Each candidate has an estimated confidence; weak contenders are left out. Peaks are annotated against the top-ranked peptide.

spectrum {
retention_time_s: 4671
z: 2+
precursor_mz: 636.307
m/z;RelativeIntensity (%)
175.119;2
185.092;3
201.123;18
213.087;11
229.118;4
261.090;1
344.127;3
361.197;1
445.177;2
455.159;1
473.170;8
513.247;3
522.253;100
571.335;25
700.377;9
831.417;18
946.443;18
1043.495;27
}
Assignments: 175.119 = y_1, 361.197 = y_2, 571.335 = y_4, 700.377 = y_5, 831.417 = y_6, 946.443 = y_7, 1043.495 = y_8, 522.253 = y_8^2, 229.118 = b_2, 513.247 = y_8-18^2, 201.123 = a_2, 185.092 = int(PD-28), 213.087 = int(PD), 261.090 = int(ME), 344.127 = int(PDM), 473.170 = int(PDME)
Shortlist:
  DLPDMEPLWR [0.99]
PTMs: none
Molecular formula: C57H86N14O17S
Precursor neutral mass: 1270.599 Da

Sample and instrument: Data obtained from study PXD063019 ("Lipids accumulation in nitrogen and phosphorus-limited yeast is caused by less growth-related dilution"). Species listed for the study: Yarrowia lipolytica and Rhodotorula toruloides. The sample: strain: IFO0880; material: cells; method: label-free data-dependent acquisition, Orbitrap Fusion Lumos. Peptides were generated by digestion with trypsin. Dissociation method: HCD.